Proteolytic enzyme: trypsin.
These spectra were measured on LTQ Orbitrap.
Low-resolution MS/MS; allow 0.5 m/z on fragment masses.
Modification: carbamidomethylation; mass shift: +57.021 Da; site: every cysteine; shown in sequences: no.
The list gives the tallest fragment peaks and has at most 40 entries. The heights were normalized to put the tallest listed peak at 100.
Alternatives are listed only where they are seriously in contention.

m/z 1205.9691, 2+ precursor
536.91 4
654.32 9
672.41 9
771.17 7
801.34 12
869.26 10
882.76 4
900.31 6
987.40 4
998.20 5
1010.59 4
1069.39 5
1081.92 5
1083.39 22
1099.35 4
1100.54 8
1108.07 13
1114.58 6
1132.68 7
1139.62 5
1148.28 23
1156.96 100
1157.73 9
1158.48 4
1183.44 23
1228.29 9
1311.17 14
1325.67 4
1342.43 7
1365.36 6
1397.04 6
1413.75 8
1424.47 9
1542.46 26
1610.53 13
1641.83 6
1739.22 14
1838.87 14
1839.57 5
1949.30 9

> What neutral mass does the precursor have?
2409.924 Da. Working: subtract the proton mass 1.00728 from the m/z, then multiply by 2.

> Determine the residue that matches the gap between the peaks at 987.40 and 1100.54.
Gap: 113.14 | Match: leucine or isoleucine (L/I) | Residue mass: 113.08

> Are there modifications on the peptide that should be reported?
Yes; phosphorylation on S14 and phosphorylation on S16.

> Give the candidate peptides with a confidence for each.
NVTPFIEWLQNAES[+79.9663]ES[+79.9663]EEE
ID confidence: 99%

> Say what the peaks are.
y6 869.26; y7 998.20; y8 1069.39; y9 1183.44; y10 1311.17; y11 1424.47; y12 1610.53; b6 672.41; b7 801.34; b8 987.40; b9 1100.54; b11 1342.43; b12 1413.75; b13 1542.46; b15 1838.87; y6-H3PO4 771.17; y7-H3PO4 900.31; b6-H2O 654.32; b9-NH3 1083.39; b11-NH3 1325.67; parent-H3PO4++ 1156.96

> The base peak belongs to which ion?
At m/z 1156.96 the ion is parent-H3PO4++, which denotes the whole peptide after loss of phosphoric acid.

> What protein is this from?
Probable eukaryotic translation initiation factor 5-1 (At1g36730, Q9C8F1), residues 421 to 439 (other genes whose proteins hold it: 2).

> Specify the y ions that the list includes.
y6, y7, y8, y9, y10, y11 and y12.